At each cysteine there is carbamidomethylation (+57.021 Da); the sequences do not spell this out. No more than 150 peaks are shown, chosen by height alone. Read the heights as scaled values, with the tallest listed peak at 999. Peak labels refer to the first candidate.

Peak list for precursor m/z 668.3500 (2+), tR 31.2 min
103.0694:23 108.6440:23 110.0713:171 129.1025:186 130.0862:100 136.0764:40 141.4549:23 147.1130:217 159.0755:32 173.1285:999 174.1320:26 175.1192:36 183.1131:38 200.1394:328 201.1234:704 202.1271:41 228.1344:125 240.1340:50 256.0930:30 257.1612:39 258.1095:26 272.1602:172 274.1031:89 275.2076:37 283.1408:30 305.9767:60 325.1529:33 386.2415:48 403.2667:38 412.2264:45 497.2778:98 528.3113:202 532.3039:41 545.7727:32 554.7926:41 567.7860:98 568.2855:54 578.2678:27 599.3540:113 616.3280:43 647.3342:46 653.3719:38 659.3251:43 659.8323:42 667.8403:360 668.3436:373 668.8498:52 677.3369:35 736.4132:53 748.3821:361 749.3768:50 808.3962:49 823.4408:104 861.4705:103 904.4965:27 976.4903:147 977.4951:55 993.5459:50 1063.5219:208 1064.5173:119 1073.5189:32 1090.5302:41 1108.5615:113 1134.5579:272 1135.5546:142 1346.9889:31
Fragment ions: y1 +K = 147.1130 | y5 = 528.3113 | y6 +A = 599.3540 | y7 +H = 736.4132 | y8 +S = 823.4408 | y8++ = 412.2264 | y10 +GI = 993.5459 | y10++ = 497.2778 | y11 +D = 1108.5615 | y11++ = 554.7926 | b2 +NL = 228.1344 | b8 = 808.3962 | b11 +PNA = 1090.5302 | b11++ = 545.7727 | y1-H2O = 129.1025 | y1-NH3 = 130.0862 | b3-H2O = 325.1529 | b11-NH3 = 1073.5189 | a2 = 200.1394 | internal-APN = 283.1408 | Imm-H = 110.0713
Match: NLDGISHAPNAVK
ID confidence: 90%
Formula: C57H94N18O19
Theoretical neutral mass: 1334.6943 Da
Bond coverage: 8 of 12
Protein match: Gamma-glutamyl hydrolase (GGH, Q92820)
Location: 254-266
Species: Homo sapiens
Measured neutral mass: 1334.685 Da
Further peaks fit a co-eluting peptide: SLASDITDEQKK (2+, m/z 667.84): b2 = 201.1234 | b3 = 272.1602 | y2 = 275.2076 | y3 = 403.2667 | y5 = 647.3342 | y6 = 748.3821 | y7 = 861.4705 | y8 = 976.4903 | y9 = 1063.5219 | y10 = 1134.5579

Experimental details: The sample analysed here came from Homo sapiens. Conditions of this sample: run type: fraction series; material: kidney cortex biopsy, pooled; fraction: gel slice 17. Enzyme: trypsin. Data acquired on Q Exactive HF.